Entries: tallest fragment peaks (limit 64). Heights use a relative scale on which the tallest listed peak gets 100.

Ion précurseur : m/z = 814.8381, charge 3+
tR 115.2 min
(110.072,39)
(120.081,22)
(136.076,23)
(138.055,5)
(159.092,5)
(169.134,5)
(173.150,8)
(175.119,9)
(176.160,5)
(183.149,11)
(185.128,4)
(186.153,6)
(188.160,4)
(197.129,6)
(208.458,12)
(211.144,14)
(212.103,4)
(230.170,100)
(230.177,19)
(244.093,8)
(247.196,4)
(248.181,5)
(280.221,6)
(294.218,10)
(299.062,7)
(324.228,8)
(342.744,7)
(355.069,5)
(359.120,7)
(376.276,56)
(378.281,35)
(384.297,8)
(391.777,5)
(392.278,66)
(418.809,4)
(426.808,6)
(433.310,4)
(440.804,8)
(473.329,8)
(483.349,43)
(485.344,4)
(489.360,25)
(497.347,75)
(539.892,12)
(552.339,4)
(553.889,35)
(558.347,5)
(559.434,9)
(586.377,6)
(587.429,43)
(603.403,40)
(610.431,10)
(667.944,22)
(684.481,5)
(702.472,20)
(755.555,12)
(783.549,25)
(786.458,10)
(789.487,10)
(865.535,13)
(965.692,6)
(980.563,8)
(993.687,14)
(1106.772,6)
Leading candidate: [TMT6plex]-K[TMT6plex]PVPLLLDQDYVNLK[TMT6plex] - very high, 99%
Modified residues: a TMT 6/10/11-plex tag on the N-terminus, a TMT 6/10/11-plex tag on K1 and a TMT 6/10/11-plex tag on K15 | Calculated monoisotopic mass: 2441.4866 Da | Matched intensity: 70% | Backbone bonds with an ion: 14 of 14 | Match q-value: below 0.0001 | Organism: Homo sapiens | Neutral mass: 2441.492 Da | Order not shown by the fragments: none
Fragment assignments: 136.076 = imm. Y, 169.134 = PV-CO internal, 183.149 = PL-CO internal, 197.129 = PV internal, 211.144 = PL internal, 230.170 = cleaved tag, 244.093 = DQ internal, 294.218 = b_1++, 324.228 = PLL internal, 342.744 = b_2++, 359.120 = DQD internal, 376.276 = y_1+, 392.278 = b_3++, 440.804 = b_4++, 489.360 = y_2+, 497.347 = b_5++, 552.339 = PLLLD internal, 553.889 = b_6++, 559.434 = a_1+, 586.377 = y_3-NH3+, 587.429 = b_1+, 603.403 = y_3+, 610.431 = b_7++, 667.944 = b_8++, 684.481 = b_2+, 702.472 = y_4+, 755.555 = a_3+, 783.549 = b_3+, 789.487 = b_10++, 865.535 = y_5+, 965.692 = a_5+, 980.563 = y_6+, 993.687 = b_5+, 1106.772 = b_6+

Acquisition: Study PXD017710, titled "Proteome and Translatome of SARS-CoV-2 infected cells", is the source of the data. Sampled organism(s): Homo sapiens. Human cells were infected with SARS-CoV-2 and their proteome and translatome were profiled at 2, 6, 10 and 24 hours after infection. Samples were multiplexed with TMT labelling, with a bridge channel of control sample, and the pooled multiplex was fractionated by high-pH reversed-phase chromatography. Experimental condition: run type: fraction series; material: cells; fraction: 7. The enzyme used for digestion was trypsin. The instrument in this experiment was Q Exactive HF; ions were fragmented by HCD.